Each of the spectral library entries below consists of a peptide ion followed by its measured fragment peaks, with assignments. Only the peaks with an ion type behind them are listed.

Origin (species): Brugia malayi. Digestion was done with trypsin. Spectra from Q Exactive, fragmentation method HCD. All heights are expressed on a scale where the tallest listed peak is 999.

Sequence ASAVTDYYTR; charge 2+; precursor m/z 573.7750
[112.087,65] [imm. R-NH3]
[131.081,216] [a2]
[136.075,638] [imm. Y]
[141.066,240] [b2-H2O]
[143.118,305] [int. AV-CO]
[158.092,136] [y1-NH3]
[159.076,170] [b2]
[171.112,78] [int. AV]
[173.128,58] [int. VT-CO]
[175.119,293] [y1]
[183.112,43] [int. VT-H2O]
[189.087,33] [int. TD-CO]
[199.071,38] [int. TD-H2O]
[201.123,68] [int. VT]
[212.102,703] [b3-H2O]
[217.081,94] [int. TD]
[230.113,232] [b3]
[237.123,40] [int. YT-CO]
[240.134,71] [int. SAV-H2O]
[251.102,63] [int. DY-CO]
[258.144,163] [int. SAV]
[259.138,113] [y2-NH3]
[265.118,47] [int. YT]
[276.166,82] [y2]
[279.097,34] [int. DY]
[301.186,146] [a4]
[329.181,72] [b4]
[380.144,70] [int. TDY]
[422.203,58] [y3-NH3]
[439.228,86] [y3]
[485.734,44] [y8-H2O(2+)]
[602.292,508] [y4]
[717.319,293] [y5]
[818.365,999] [y6]
[917.434,248] [y7]
[988.472,152] [y8]
Est. probability: 99%

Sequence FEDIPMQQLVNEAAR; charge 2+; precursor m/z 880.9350
[101.071,84] [imm. Q]
[102.055,50] [imm. E]
[104.053,55] [imm. M]
[112.087,19] [imm. R-NH3]
[120.080,999] [imm. F]
[158.092,47] [y1-NH3]
[175.118,134] [y1]
[201.104,157] [int. PM-CO]
[201.122,198] [int. DI-CO]
[214.117,31] [int. VN]
[226.081,34] [int. NE-H2O]
[227.065,35] [int. ED-H2O]
[229.099,131] [int. PM]
[229.117,34] [int. DI]
[229.128,30] [y2-NH3]
[244.091,49] [int. NE]
[245.075,43] [int. ED]
[246.154,61] [y2]
[249.122,433] [a2]
[257.123,44] [int. QQ]
[260.104,59] [int. MQ]
[277.116,405] [b2]
[315.127,29] [int. NEA]
[317.192,82] [y3]
[357.157,154] [int. PMQ]
[370.206,25] [int. QQL]
[374.132,23] [b3-H2O]
[388.163,26] [int. MQQ]
[392.143,724] [b3]
[446.233,43] [y4]
[477.232,192] [a4]
[485.213,71] [int. PMQQ]
[505.227,74] [b4]
[560.275,137] [y5]
[598.297,33] [int. PMQQL]
[620.308,35] [y11-NH3(2+)]
[628.820,308] [y11(2+)]
[659.342,150] [y6]
[685.360,36] [y12(2+)]
[697.365,21] [int. PMQQLV]
[772.426,105] [y7]
[900.483,161] [y8]
[1011.512,35] [y9-NH3]
[1028.543,104] [y9]
[1159.580,31] [y10]
[1239.608,22] [y11-NH3]
[1256.634,701] [y11]
Est. probability: 99%

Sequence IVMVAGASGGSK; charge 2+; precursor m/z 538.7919
[101.071,30] [int. AG-CO]
[104.053,153] [imm. M]
[115.050,55] [int. GG]
[129.065,43] [int. AG]
[129.102,222] [y1-H2O]
[130.086,102] [y1-NH3]
[131.081,58] [int. AS-CO]
[141.065,22] [int. AS-H2O]
[143.117,46] [int. VA-CO]
[145.060,52] [int. SG]
[147.112,127] [y1]
[159.076,69] [int. AS]
[171.112,49] [int. VA]
[185.164,999] [a2]
[198.086,30] [int. GAS-H2O]
[200.102,48] [int. AGA]
[202.082,51] [int. SGG]
[203.120,377] [int. VM-CO]
[213.159,643] [b2]
[216.097,35] [int. GAS]
[216.133,40] [y2-H2O]
[228.133,45] [int. VAG]
[231.115,175] [int. VM]
[234.144,97] [y2]
[273.154,26] [y3-H2O]
[291.165,97] [y3]
[302.152,56] [int. MVA]
[330.181,32] [int. VMV]
[344.199,152] [b3]
[348.186,165] [y4]
[401.220,35] [int. VMVA]
[415.272,29] [a4]
[417.206,37] [y5-H2O]
[432.714,40] [y10(2+)]
[435.218,240] [y5]
[443.265,33] [b4]
[506.253,70] [y6]
[563.276,352] [y7]
[616.301,38] [y8-H2O]
[634.313,574] [y8]
[733.380,275] [y9]
[846.407,22] [y10-H2O]
[864.420,580] [y10]
[963.487,56] [y11]
Est. probability: 99%